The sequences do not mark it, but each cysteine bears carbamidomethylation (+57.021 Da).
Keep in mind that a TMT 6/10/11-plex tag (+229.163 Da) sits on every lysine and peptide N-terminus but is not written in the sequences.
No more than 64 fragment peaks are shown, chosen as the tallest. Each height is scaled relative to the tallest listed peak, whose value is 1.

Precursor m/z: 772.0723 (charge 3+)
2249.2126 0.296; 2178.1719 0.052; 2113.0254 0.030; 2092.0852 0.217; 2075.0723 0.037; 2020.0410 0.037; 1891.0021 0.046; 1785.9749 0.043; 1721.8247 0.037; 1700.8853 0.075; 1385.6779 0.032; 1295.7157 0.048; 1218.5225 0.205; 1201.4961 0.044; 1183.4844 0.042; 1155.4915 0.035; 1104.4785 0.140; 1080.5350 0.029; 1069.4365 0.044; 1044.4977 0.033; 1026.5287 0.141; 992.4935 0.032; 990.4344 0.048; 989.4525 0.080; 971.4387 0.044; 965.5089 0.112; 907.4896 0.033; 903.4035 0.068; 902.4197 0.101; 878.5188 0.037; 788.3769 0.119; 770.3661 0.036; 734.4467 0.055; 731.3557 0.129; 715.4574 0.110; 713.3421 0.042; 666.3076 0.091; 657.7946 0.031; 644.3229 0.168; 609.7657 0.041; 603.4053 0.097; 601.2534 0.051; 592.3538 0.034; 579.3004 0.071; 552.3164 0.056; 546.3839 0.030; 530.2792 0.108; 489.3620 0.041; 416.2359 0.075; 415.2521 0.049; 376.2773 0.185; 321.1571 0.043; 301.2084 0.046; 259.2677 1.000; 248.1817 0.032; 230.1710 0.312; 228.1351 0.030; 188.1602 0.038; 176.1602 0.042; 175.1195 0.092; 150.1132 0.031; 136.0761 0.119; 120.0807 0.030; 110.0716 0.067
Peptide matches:
- EGLQNM(ox)TLRPYESIVYR (probable)
Modified residues: oxidation on M6; Chemical formula: C99[13C]4H165N26[15N]O31S; Error: -1.7 ppm; Share of listed intensity explained: 16%; Bond coverage: 4 of 16; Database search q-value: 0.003; Protein: Trehalose-6-phosphate hydrolase (treA, P39795); Organism: Bacillus subtilis; Measured neutral mass: 2313.195 Da; Stretches of unproven order: E1-G2, L3-T7, L8-R9, P10-Y16
Assigned peaks:
* 136.08 = imm. Y
* 175.12 = y_1
* 230.17 = intact tag
* 321.16 = y_2-NH3
* 416.24 = b_2
* 1026.53 = y_8
* 1295.72 = y_10
* 1700.89 = b_13-CH4SO

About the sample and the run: The sample was sourced from Bacillus subtilis PY79. Recorded for this sample: strain: PY79; material: mature spores; extract: high pH reversed-phase peptide fraction; fraction: 3. The proteins had been digested by trypsin. Analysis was carried out on Orbitrap Fusion.